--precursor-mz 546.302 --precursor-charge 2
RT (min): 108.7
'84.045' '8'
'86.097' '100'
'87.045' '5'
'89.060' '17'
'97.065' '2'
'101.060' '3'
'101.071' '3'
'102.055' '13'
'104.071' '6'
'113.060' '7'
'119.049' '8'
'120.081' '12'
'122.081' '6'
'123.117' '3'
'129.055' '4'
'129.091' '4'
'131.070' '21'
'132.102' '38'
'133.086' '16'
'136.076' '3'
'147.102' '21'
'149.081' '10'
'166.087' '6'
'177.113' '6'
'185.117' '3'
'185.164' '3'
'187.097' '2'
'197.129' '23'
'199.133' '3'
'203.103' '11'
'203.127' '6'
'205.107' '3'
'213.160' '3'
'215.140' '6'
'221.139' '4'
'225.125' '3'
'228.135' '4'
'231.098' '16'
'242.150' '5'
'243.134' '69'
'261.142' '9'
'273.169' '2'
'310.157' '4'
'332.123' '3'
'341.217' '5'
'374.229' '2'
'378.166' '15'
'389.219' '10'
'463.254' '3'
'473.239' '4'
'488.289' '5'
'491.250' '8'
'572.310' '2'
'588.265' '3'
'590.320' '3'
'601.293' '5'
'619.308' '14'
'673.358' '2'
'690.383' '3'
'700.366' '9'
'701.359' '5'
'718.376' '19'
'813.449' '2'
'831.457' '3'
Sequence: TEFLQVIEI, probability 0.99
PTMs: none
Molecular formula: C51H82N10O16
Theoretical neutral mass: 1090.5910 Da
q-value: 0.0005
Protein match: BRISC complex subunit Abraxas 2 (ABRAXAS2, Q15018)
Residues: 48-56
Peak assignments:
  86.097 imm(L/I)
  243.134 y2-H2O
  132.102 y1
  718.376 b6
  231.098 b2
  378.166 b3
  619.308 b5
  102.055 imm(E)
  120.081 imm(F)
  203.103 a2
  389.219 int FLQ
  700.366 b6-H2O
  261.142 y2
  84.045 imm(E-H2O)
  491.250 b4
  601.293 b5-H2O
  242.150 int LQ
  341.217 int LQV
  488.289 int FLQV
  228.135 int QV
  473.239 b4-H2O
  101.071 imm(Q)
  213.160 int VI
  185.164 int VI-CO
  463.254 a4
  831.457 b7
  690.383 a6
  374.229 y3
  813.449 b7-H2O

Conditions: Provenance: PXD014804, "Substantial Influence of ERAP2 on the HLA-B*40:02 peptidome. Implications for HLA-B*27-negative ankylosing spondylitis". Sample origin: Homo sapiens. Recorded for this sample: strain: HMy2.C1R transfected with HLA-B*40:02; material: B lymphoblastoid cells; extract: HLA class I-bound peptides (W6/32 immunoaffinity, acid elution). The workflow contained no protease digestion step. Mass spectrometer: Q Exactive. Fragmentation method: HCD.